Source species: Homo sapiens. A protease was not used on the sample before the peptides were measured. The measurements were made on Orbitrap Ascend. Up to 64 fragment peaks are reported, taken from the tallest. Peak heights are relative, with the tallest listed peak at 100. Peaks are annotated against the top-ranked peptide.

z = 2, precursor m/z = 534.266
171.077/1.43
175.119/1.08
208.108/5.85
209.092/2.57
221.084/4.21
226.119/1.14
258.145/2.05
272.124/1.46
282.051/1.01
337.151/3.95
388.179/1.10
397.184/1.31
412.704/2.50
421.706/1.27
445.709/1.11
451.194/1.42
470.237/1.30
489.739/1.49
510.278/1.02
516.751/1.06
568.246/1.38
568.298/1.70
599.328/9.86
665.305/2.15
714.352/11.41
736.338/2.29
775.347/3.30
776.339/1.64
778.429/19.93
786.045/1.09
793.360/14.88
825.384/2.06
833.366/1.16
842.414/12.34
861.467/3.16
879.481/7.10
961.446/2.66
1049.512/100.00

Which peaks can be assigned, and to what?
y3: 258.145
y7: 599.328
y8: 714.352
y9: 842.414
y9 2+: 421.706
y10 2+: 470.237
b2: 226.119
b10 2+: 489.739
y9-NH3: 825.384
y9-H2O 2+: 412.704
b2-H2O: 208.108
b2-NH3: 209.092
b3-NH3: 337.151
b4-H2O: 451.194
b6-NH3: 665.305
b7-NH3: 736.338
b8-NH3: 793.360
b8-NH3 2+: 397.184
b9-NH3 2+: 445.709
b10-NH3: 961.446

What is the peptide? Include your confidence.
QPQDGRAGPAA (prob. 0.99)

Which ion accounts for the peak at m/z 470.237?
The ion y10 2+ accounts for m/z 470.237: the last 10 residues (PQDGRAGPAA), charge 2+.